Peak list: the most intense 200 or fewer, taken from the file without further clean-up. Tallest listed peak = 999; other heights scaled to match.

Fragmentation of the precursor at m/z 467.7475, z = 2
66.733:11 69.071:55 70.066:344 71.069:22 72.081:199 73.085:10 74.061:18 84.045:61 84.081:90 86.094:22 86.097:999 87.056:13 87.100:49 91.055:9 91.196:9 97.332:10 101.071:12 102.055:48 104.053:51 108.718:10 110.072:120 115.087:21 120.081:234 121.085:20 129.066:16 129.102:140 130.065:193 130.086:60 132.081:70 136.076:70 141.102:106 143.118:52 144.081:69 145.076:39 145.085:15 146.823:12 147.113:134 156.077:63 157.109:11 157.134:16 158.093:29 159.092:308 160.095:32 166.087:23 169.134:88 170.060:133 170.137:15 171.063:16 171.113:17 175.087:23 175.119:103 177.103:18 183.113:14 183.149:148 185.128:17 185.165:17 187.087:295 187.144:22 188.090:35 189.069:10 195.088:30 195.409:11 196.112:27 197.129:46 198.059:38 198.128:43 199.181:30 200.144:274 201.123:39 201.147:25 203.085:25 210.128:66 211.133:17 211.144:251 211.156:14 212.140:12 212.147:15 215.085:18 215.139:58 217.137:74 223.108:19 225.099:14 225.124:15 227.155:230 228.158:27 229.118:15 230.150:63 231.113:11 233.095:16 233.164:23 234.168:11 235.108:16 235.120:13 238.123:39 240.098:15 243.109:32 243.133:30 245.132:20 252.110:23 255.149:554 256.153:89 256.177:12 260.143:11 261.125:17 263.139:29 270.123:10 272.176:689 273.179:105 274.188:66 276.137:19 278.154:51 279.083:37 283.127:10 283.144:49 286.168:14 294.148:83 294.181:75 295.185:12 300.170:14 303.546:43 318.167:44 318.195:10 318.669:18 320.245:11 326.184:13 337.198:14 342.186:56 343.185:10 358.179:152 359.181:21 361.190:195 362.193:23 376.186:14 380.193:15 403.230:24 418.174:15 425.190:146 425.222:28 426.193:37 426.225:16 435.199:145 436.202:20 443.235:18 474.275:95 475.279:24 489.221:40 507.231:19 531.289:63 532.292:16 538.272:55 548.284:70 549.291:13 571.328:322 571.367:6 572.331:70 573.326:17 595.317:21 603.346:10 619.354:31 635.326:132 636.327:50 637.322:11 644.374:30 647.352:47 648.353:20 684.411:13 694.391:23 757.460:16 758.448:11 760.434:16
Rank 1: WIPLMM[Oxidation]K
Confidence: 80%
Next best: WIPLM[Oxidation]MK, probability 20%
Source protein: Probable malate:quinone oxidoreductase 2 (mqo2, P65424)
Location: 156-162
Measured neutral mass: 933.480 Da
Marked peaks, assuming the first: immonium P = 70.066; immonium P 13C = 71.069; immonium K-NH3 = 84.081; immonium L/I = 86.097; immonium L/I 13C = 87.100; immonium M = 104.053; y1-H2O = 129.102; y1-NH3 = 130.086; y1 = 147.113; immonium W = 159.092; immonium W 13C = 160.095; y2-CH4SO = 230.150; y4-NH3²⁺ = 261.125; a2 = 272.176; a2 13C = 273.179; y2-H2O = 276.137; y5-CH4SO²⁺ = 286.168; y2 = 294.148; b2 = 300.170; y5²⁺ = 318.167; y5²⁺ 13C = 318.669; int PLM = 342.186; y3-CH4SO = 361.190; y3-CH4SO 13C = 362.193; y3 = 425.190; y3 13C = 426.193; y4-CH4SO = 474.275; y4-CH4SO 13C = 475.279; int PLMM[Oxidation] = 489.221; y4 = 538.272; y5-CH4SO = 571.328; y5-CH4SO 13C = 572.331; y5 = 635.326; y5 13C = 636.327; y6-CH4SO = 684.411

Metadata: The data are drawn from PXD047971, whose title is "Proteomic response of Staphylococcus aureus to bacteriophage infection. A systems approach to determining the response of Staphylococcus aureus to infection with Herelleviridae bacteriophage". The sample was taken from Staphylococcus aureus. Recorded for this sample: strain: SA191REV (sequence type 239); material: cells; medium: LB. Digestion of the proteins employed trypsin. Recorded on Q Exactive HF.